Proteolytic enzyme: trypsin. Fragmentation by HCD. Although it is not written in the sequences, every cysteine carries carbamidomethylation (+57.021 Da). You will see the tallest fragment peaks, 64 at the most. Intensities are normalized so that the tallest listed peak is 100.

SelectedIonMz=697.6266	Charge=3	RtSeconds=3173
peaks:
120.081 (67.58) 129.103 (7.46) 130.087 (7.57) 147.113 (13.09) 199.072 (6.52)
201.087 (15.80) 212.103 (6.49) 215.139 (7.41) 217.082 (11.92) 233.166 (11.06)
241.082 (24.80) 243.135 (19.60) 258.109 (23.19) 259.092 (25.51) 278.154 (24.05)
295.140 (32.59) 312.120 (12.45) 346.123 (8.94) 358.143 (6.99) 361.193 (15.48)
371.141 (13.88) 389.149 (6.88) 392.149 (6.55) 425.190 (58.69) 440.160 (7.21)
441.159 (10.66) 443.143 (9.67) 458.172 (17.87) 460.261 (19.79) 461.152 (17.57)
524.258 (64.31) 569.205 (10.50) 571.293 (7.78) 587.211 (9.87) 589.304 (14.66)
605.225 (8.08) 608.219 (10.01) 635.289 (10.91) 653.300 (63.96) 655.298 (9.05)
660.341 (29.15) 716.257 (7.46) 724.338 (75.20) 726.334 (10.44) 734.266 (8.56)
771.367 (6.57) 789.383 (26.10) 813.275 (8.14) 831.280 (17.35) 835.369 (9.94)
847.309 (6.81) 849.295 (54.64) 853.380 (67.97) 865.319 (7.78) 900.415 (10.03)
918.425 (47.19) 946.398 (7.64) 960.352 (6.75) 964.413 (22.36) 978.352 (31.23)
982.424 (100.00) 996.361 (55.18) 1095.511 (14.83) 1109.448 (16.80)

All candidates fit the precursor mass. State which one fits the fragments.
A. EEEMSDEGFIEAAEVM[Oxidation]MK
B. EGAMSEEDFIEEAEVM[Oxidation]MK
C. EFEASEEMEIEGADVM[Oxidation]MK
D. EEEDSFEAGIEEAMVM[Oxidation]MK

B - EGAMSEEDFIEEAEVM[Oxidation]MK. Matching the b and y ions to the spectrum gives 7 for A, 16 for B, 5 for C and 7 for D.

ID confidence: probable
Identified fragments:
m/z 120.081: immonium F
m/z 129.103: y1-18
m/z 130.087: y1-17
m/z 147.113: y1
m/z 199.072: internal SE-18
m/z 201.087: internal EA
m/z 215.139: internal IE-28
m/z 217.082: internal SE
m/z 241.082: internal EE-18
m/z 243.135: internal IE
m/z 258.109: b3
m/z 259.092: internal EE
m/z 278.154: y2
m/z 346.123: internal SEE
m/z 361.193: y3-64
m/z 371.141: b4-18
m/z 389.149: b4
m/z 392.149: internal EDF
m/z 425.190: y3
m/z 458.172: b5-18
m/z 460.261: y4-64
m/z 461.152: internal SEED
m/z 524.258: y4
m/z 587.211: b6-18
m/z 589.304: y5-64
m/z 605.225: b6
m/z 635.289: y5-18
m/z 653.300: y5
m/z 660.341: y6-64
m/z 716.257: b7-18
m/z 724.338: y6
m/z 734.266: b7
m/z 789.383: y7-64
m/z 831.280: b8-18
m/z 835.369: y7-18
m/z 849.295: b8
m/z 853.380: y7
m/z 918.425: y8-64
m/z 964.413: y8-18
m/z 978.352: b9-18
m/z 982.424: y8
m/z 996.361: b9
m/z 1095.511: y9
m/z 1109.448: b10